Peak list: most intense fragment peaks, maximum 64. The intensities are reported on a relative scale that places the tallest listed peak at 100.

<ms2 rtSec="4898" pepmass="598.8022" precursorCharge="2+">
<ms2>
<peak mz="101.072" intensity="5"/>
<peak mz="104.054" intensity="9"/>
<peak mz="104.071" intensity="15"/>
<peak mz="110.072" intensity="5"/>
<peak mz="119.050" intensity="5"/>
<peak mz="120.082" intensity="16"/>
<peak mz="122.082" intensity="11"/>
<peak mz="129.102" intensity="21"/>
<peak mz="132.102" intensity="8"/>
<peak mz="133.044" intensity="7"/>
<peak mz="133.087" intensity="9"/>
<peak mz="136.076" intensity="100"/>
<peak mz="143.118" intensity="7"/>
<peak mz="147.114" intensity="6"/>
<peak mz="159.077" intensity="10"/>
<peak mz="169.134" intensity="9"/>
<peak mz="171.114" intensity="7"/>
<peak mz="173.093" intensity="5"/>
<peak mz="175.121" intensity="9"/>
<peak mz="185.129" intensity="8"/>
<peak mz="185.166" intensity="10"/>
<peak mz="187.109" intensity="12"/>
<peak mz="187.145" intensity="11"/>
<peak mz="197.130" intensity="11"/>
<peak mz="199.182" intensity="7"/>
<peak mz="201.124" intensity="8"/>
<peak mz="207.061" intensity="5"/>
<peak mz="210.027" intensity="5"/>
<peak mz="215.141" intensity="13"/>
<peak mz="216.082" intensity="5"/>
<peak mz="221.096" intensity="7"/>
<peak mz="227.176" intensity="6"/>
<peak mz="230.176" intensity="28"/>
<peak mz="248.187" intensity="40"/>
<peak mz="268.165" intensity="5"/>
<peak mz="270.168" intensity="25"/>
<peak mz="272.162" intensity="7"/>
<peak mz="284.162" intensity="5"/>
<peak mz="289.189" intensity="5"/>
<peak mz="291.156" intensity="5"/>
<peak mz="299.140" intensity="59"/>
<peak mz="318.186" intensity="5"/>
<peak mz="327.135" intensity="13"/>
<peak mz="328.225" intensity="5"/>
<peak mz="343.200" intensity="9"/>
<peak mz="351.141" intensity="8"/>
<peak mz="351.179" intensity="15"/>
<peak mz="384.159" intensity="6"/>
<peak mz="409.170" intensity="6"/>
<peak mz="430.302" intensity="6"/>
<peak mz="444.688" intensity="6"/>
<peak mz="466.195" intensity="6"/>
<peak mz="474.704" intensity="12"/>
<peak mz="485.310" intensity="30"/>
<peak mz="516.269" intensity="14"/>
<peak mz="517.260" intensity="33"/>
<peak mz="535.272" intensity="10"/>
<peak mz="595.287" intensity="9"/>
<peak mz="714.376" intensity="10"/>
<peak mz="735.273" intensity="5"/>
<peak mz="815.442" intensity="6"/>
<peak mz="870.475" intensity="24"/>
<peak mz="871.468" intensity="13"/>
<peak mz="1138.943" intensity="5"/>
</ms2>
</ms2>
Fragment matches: 129.102 y1-H2O, 136.076 imm Y, 147.114 y1, 201.124 y2-NH3, 268.165 internal PVA, 272.162 y3-NH3, 289.189 y3, 299.140 a2, 327.135 b2, 384.159 b3, 485.310 y5, 714.376 y7, 870.475 y9
First choice: YYGVNDPVAAK
Assignment confidence: 0.99
Close rivals: none close
PTMs: none | Calculated monoisotopic mass: 1195.5873 Da | Cleavages seen: 6 of 10 | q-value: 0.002 | Observed mass: 1195.590 Da | Stretches of unproven order: N5-D6, P7-V8

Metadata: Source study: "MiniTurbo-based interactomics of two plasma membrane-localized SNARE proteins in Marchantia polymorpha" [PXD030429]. The biological source of the sample is Marchantia polymorpha. Digestion enzyme: trypsin. The mass spectrometer used was Q Exactive, with HCD as the fragmentation method.